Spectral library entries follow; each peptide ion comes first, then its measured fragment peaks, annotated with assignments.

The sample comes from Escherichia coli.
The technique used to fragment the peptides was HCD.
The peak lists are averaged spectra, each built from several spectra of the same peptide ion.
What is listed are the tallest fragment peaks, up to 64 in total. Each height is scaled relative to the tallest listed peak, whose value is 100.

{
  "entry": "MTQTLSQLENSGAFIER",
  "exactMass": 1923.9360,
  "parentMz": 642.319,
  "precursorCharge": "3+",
  "productMz": [136.076,141.102,143.118,147.113,155.081,157.134,158.092,159.092,160.079,169.134,171.113,173.092,173.128,175.119,183.113,183.149,185.092,185.128,185.165,187.071,187.108,187.144,197.128,198.087,199.071,200.139,201.124,202.083,205.100,211.144,212.103,213.087,213.160,215.084,215.139,225.123,226.082,226.119,227.175,228.134,229.118,233.095,233.165,242.150,244.092,287.135,288.203,304.161,313.151,417.246,444.191,462.201,557.274,564.315,635.352,692.373,779.405,876.425,893.448,1005.470,1022.491,1135.574],
  "rel": [56,10,26,41,9,17,11,37,28,15,19,17,13,88,13,38,8,18,25,10,10,36,32,15,7,18,27,13,21,27,22,10,15,12,56,11,12,14,16,32,10,15,8,14,10,8,21,26,20,33,22,26,24,60,33,86,64,31,100,31,41,17],
  "ann": ["","","","","","","y1-NH3","","","","","","int. LS-CO","y1","int. LS-H2O","","","","","","","int. TL-CO","int. TL-H2O","","","","int. LS","int. NS","a2","","","","","b2-H2O","int. TL","","int. EN-H2O","","","","","b2","","int. QL","int. EN","y2-NH3","","y2","","y3","b4-H2O","b4","b5-H2O","y4","y5","y6","y7","y8-NH3","y8","y9-NH3","y9","y10"]
}
Assignment confidence: high

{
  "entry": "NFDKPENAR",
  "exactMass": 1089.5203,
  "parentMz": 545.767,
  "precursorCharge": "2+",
  "productMz": [110.070,120.079,129.065,129.100,129.438,130.064,130.085,132.200,136.304,147.112,148.798,155.081,158.091,175.117,178.303,178.324,185.162,197.127,200.137,204.133,215.136,226.116,228.132,229.116,234.120,242.148,244.091,244.127,262.115,263.655,269.121,287.132,293.649,297.116,301.183,317.215,349.180,357.694,377.141,389.247,400.217,401.178,409.207,415.207,466.893,488.737,493.732,504.903,505.240,527.303,528.269,537.249,569.262,586.288,613.314,613.808,670.817,699.334,714.380,756.847,813.401,829.403,865.434],
  "rel": [6,12,3,20,2,3,4,2,3,3,3,5,4,43,9,16,4,4,13,7,5,15,4,6,28,6,5,9,13,4,8,13,5,8,4,11,4,13,9,5,6,5,6,6,8,15,10,9,5,10,10,17,8,100,18,11,6,21,18,43,4,33,7],
  "ann": ["","immonium F","","","","","","","","","","","y1-NH3","y1","","","","","","","","","","","a2","","int. EN","int. DK","b2","","","","y5 2+","","","","y6-NH3 2+","y6 2+","b3","","","","","y7 2+","","y8 2+","","","b4","","","precursor-NH3 2+","y5-NH3","y5","","","","","y6","","","y7",""]
}
Assignment confidence: high